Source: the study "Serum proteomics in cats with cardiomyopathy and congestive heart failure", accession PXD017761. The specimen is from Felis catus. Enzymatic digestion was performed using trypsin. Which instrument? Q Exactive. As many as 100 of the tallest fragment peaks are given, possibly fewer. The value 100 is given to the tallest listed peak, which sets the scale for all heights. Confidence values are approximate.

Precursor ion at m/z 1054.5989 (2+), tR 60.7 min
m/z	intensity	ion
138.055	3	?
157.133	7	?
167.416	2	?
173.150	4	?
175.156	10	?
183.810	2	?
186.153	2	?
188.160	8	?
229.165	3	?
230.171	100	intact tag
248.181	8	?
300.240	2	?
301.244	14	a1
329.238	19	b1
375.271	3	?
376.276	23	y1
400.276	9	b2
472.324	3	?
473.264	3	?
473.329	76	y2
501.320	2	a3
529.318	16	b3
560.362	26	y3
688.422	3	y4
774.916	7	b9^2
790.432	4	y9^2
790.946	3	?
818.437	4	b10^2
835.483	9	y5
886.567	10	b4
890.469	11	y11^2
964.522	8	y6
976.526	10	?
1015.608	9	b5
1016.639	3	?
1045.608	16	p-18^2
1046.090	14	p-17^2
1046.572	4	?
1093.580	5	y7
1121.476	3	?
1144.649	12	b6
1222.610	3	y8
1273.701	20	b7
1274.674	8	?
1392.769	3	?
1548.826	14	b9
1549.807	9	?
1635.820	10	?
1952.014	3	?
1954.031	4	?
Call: [+229.1629]-VAEK[+229.1629]EEEFQSPK[+229.1629]
Confidence: 99%
Close rivals: nothing close
Modified residues: a TMT 6/10/11-plex tag on the N-terminus, a TMT 6/10/11-plex tag on K4 and a TMT 6/10/11-plex tag on K12
Molecular formula: C86[13C]12H157N18[15N]3O29
Precursor mass error: +3.0 ppm
Share of listed intensity explained: 78%
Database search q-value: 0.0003
Protein match: Inter-alpha-trypsin inhibitor heavy chain 4 (ITIH4, A0ABI7XZM6)
Position in protein: 580-591
Observed mass: 2107.183 Da